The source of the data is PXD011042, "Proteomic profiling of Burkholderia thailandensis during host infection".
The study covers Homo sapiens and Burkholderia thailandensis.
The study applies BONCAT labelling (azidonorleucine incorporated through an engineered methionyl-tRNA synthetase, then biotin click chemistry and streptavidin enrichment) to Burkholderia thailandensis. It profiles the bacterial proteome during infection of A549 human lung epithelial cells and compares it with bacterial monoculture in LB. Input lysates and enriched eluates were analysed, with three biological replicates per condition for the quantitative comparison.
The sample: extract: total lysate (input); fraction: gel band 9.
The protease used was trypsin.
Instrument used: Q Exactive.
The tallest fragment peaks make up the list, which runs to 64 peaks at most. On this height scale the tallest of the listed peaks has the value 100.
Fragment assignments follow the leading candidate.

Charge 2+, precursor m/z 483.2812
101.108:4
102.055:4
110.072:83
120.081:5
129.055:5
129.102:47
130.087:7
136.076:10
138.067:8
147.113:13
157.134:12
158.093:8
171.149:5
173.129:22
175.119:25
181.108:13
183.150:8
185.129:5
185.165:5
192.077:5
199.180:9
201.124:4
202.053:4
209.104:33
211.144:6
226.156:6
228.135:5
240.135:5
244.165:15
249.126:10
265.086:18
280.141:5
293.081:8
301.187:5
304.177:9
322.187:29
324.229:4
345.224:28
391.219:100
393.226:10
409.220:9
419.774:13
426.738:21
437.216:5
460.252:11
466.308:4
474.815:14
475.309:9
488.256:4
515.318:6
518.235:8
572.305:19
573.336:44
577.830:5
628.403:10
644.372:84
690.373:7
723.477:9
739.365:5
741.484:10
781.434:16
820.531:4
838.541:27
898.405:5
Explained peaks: 110.07 immonium H, 157.13 a2, 158.09 y1-NH3, 175.12 y1, 181.11 int. AH-CO, 185.13 b2, 209.10 int. AH, 280.14 int. AHA, 304.18 b3-H2O, 322.19 b3, 345.22 y3, 391.22 y7^2, 393.23 b4, 426.74 y8^2, 437.22 int. HALD, 460.25 y4, 573.34 y5, 644.37 y6, 781.43 y7
Candidate sequences: {"LAHALDAVR": "99%"}
Modified residues: none; Error: +2.5 ppm; Share of listed intensity explained: 57%; Backbone bonds with an ion: 7 of 8; From protein: tRNA threonylcarbamoyladenosine biosynthesis protein TsaE (C7S16_2714, A0AAW9D6Z0); Position in protein: 38-46; Neutral mass: 964.548 Da; Order taken from the database: A7-V8